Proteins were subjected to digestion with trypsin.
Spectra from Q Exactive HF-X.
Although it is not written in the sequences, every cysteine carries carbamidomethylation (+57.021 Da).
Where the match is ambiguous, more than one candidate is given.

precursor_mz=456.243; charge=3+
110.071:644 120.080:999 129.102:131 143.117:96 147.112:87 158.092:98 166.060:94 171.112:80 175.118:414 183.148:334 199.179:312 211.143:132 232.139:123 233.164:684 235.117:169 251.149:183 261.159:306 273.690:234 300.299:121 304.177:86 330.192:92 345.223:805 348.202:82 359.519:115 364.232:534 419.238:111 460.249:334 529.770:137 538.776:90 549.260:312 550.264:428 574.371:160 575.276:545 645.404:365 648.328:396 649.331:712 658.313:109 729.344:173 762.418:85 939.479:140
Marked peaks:
175.118,y1 +R
345.223,y3 +GL
460.249,y4 +D
575.276,y5 +D
364.232,b3 +LIH
574.371,b5 +PI
645.404,b6 +A
158.092,y1-NH3
658.313,y6-CH4SO
729.344,y7-CH4SO
939.479,y9-CH4SO
199.179,a2
348.202,internal IHP
419.238,internal HPIA
110.071,immonium H
Candidate: LIHPIAM(+15.99)DDGLR (prob. 0.99)
Mods: oxidation on M7
Molecular formula: C59H99N17O18S
Share of listed intensity explained: 44%
Backbone bonds with an ion: 7 of 11
Termini: one end was not made by the enzyme
Order not fixed by the main ion series: L1-H3, P4-I5, G10-L11